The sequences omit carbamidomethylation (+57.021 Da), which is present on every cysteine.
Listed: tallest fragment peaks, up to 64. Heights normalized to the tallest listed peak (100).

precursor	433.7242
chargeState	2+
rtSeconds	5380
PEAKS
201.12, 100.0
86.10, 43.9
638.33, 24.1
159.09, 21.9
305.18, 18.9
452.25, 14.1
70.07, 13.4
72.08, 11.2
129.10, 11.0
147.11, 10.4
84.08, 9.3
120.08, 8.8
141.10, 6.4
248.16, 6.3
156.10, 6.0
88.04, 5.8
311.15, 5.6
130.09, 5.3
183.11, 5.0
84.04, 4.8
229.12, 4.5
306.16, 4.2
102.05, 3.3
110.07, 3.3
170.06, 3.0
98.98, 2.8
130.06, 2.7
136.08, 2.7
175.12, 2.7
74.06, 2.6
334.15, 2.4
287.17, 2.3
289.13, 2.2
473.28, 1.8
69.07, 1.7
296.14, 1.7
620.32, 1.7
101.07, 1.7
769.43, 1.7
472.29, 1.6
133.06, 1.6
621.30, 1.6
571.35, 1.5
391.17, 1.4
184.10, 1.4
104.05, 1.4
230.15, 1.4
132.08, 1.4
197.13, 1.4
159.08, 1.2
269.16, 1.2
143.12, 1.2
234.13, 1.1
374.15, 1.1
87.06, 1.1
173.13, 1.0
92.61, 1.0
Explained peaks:
201.12: a2
86.10: imm. L/I
638.33: y5
159.09: imm. W
305.18: y3
452.25: y4
129.10: y1-H2O
147.11: y1
84.08: imm. K-NH3
120.08: imm. F
248.16: y2
88.04: a1
311.15: y5-NH3++
130.09: y1-NH3
229.12: b2
306.16: internal-WF-CO
74.06: imm. T
334.15: internal-WF
287.17: y3-H2O
620.32: y5-H2O
621.30: y5-NH3
391.17: internal-WFG
230.15: y2-H2O
159.08: internal-GT
Top candidate: DIWFGTK
Confidence: confident
Lower-ranked matches: n/a
Molecular formula: C42H59N9O11; Precursor error: +0.5 ppm; Intensity explained: 76%; Bond coverage: 5 of 6; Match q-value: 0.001; Source protein: Malate dehydrogenase (MDH1, A0A671TE49); Location: 274-280; Measured neutral mass: 865.434 Da; Order not fixed by the main ion series: D1-I2

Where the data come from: The sample comes from Sparus aurata. Recorded for this sample: material: skin mucus; treatment: hypoxia. Digestion of the proteins employed trypsin. Spectrometer: Q Exactive.